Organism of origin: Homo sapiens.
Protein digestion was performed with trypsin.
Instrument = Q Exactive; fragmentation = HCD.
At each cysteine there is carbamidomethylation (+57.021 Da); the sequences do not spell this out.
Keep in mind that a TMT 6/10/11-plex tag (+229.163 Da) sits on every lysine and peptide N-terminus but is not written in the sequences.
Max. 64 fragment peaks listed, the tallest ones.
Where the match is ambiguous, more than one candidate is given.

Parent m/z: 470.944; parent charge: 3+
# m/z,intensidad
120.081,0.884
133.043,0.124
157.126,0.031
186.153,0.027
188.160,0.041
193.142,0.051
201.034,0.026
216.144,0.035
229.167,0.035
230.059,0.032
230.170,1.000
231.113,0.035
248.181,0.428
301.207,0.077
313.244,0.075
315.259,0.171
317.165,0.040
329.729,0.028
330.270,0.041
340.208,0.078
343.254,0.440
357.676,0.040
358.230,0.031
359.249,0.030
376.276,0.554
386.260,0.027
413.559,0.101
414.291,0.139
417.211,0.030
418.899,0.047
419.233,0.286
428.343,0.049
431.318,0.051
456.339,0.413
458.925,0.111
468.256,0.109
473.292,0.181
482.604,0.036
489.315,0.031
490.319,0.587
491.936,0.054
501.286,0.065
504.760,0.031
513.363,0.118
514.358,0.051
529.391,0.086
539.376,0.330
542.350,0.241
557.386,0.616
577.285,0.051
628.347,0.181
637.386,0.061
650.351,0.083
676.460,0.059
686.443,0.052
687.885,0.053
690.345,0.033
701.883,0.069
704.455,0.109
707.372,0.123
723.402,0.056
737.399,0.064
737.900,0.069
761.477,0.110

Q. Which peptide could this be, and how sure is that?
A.
* LLTFGCNK (prob. 0.99)

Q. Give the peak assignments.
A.
immonium F 120.08
immonium C(cam) 133.04
intact tag 230.17
a1 315.26
y3-NH3 2+ 317.17
b1 343.25
y1-NH3 359.25
y1 376.28
a2 428.34
b2 456.34
y2-NH3 473.29
y2 490.32
a3 529.39
b3-H2O 539.38
b3 557.39
y3 650.35
a4 676.46
b4-H2O 686.44
y4-NH3 690.35
b4 704.46
y4 707.37
b5 761.48

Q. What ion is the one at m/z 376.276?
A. The annotation at m/z 376.276 is y1, which stands for the last residue (K), charge 1+.

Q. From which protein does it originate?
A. Serine/threonine-protein kinase Nek9 (NEK9, Q8TD19), residues 618 to 625.